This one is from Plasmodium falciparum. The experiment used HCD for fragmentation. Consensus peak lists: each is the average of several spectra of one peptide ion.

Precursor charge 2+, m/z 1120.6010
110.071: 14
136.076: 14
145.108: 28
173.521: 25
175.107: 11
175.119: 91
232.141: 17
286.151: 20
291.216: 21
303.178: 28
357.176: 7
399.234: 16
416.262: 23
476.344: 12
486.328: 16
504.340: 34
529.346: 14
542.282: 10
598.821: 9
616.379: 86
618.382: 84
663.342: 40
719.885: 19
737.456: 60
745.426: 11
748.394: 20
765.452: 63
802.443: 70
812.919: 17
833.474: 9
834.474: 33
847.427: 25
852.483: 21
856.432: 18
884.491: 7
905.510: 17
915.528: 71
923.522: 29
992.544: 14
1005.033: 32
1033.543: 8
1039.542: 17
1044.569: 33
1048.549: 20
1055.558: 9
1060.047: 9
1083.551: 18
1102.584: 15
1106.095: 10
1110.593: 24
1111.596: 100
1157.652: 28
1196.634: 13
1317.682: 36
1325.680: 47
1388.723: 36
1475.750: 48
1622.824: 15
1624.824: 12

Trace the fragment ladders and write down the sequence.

Precursor m/z = 1120.6010, charge = 2+, neutral mass = 2239.187 Da.

y series, read from the C-terminus, beginning at water plus a proton (19.018):
y1 175.119: +156.101 = R
y2 303.178: +128.059 = Q
y3 416.262: +113.084 = L/I
y4 529.346: +113.084 = L/I
y5 616.379: +87.033 = S
y6 745.426: +129.047 = E
y7 802.443: +57.017 = G
y8 915.528: +113.085 = L/I
y9 1044.569: +129.041 = E
y10 1157.652: +113.083 = L/I
y? 1317.682: +160.030 = a gap consistent with C + G
y? 1388.723: +71.041 = A
y? 1475.750: +87.027 = S
y? 1622.824: +147.074 = F
End of the y ladder to MH+: 617.37 = a gap (residues unknown)

Here is the b series, read from the N-terminus and starting from a proton (1.007):
b1 232.141: +231.134 = S with the terminal +144.10
b2 504.340: +272.199 = K(+144.10)
b3 618.382: +114.042 = N
b4 765.452: +147.070 = F
b5 852.483: +87.031 = S
b6 923.522: +71.039 = A
b? 1083.551: +160.029 = a gap consistent with C + G
b? 1196.634: +113.083 = L/I
b? 1325.680: +129.046 = E
b? 1624.824: +299.144 = a gap consistent with L/I + W

The steps fix (itraq4)-SK(itraq4)NFSA(160.029 Da)LELGESLLQR, where a mass stands for residues that they leave open. L stands for leucine or isoleucine, which have the same mass.

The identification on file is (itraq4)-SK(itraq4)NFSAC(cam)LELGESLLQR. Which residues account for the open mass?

C(cam) weighs 160.031, for the gap of 160.029.
The whole peptide comes to 2239.187 Da, against 2239.187 measured.

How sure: secure, 99%
Interpreted peaks: [(175.119, "y1"), (303.178, "y2"), (416.262, "y3"), (529.346, "y4"), (616.379, "y5"), (745.426, "y6"), (802.443, "y7"), (915.528, "y8"), (1044.569, "y9"), (1157.652, "y10"), (1317.682, "y11"), (1388.723, "y12"), (1475.750, "y13"), (1622.824, "y14"), (1005.033, "y16^2+"), (232.141, "b1"), (504.340, "b2"), (618.382, "b3"), (765.452, "b4"), (852.483, "b5"), (923.522, "b6"), (1083.551, "b7"), (1196.634, "b8"), (598.821, "b8^2+"), (1325.680, "b9"), (663.342, "b9^2+"), (719.885, "b10^2+"), (748.394, "b11^2+"), (1624.824, "b12"), (812.919, "b12^2+"), (856.432, "b13^2+"), (1033.543, "b16^2+"), (286.151, "y2-NH3"), (399.234, "y3-NH3"), (486.328, "b2-H2O"), (834.474, "b5-H2O"), (905.510, "b6-H2O"), (847.427, "b13-H2O^2+"), (476.344, "a2"), (737.456, "a4"), (1055.558, "a7"), (1111.596, "prec-H2O^2+"), (145.108, "tag ion")]